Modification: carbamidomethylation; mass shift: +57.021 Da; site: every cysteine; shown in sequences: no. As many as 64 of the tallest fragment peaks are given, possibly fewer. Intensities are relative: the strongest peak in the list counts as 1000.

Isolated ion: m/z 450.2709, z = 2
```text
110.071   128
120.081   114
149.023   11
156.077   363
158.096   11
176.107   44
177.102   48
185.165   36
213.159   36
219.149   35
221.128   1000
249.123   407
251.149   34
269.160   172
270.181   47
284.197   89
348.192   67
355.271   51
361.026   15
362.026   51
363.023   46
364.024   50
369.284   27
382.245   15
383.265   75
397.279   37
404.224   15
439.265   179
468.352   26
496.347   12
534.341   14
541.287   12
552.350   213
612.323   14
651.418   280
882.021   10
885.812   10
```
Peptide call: TFVLGLLH, confident
Modifications: none
Calculated mass: 898.5276 Da
Bond coverage: 6 of 7
Source protein: Ubiquitin carboxyl-terminal hydrolase 38 (USP38, Q8NB14)
Protein's organism: Homo sapiens
Order not fixed by the main ion series: T1-F2
Explained peaks: immonium H 110.071; immonium F 120.081; y1 156.077; int VL-CO 185.165; int VL 213.159; a2 221.128; b2 249.123; y2-H2O 251.149; y2 269.160; int VLG 270.181; int LGL 284.197; b3 348.192; y3 382.245; int VLGL 383.265; int LGLL 397.279; y4 439.265; y5 552.350; y6 651.418

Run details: Sample: Homo sapiens. Fragmentation was carried out by HCD.